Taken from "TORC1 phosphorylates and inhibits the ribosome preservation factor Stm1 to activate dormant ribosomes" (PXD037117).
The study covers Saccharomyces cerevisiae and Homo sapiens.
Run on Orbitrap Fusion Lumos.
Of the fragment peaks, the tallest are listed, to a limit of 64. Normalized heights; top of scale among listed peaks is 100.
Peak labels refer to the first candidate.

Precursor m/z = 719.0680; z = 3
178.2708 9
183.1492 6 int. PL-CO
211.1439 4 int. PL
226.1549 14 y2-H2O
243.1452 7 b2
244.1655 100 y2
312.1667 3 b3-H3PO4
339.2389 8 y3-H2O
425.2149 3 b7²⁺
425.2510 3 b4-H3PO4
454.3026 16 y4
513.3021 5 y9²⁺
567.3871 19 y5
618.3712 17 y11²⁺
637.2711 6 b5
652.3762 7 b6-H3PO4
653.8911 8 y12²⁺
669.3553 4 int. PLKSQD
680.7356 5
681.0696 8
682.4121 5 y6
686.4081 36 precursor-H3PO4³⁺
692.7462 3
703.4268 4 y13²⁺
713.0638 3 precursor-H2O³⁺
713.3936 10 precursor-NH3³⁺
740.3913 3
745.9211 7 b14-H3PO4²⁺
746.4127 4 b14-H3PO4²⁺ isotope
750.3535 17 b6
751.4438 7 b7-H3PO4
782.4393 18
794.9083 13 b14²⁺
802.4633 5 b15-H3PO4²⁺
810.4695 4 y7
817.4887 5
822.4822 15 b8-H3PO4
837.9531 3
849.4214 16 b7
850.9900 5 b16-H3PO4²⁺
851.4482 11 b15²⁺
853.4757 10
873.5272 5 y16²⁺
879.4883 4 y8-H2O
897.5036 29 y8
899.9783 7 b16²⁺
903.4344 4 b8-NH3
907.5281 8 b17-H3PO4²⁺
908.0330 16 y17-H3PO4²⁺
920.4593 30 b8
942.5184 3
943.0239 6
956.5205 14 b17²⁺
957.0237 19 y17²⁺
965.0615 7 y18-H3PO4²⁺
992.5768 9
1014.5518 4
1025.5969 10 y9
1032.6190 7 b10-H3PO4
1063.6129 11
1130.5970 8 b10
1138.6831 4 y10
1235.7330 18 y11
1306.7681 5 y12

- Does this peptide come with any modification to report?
  Yes, the peptide has phosphorylation on S3.

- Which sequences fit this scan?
  KNS[+79.9663]LNIVAPLKSQDIPIPK, very strong

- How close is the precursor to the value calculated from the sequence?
  Compared with the calculated m/z (719.0677), the error amounts to +0.4 ppm.

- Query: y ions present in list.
  y2, y4, y5, y6, y7, y8, y9, y10, y11, y12, y13, y16 and y17.

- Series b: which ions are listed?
  b2, b5, b6, b7, b8, b10, b14, b15, b16 and b17.

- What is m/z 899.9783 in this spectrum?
  Identity of m/z 899.9783: b16²⁺ - the first 16 residues (KNSLNIVAPLKSQDIP), charge 2+.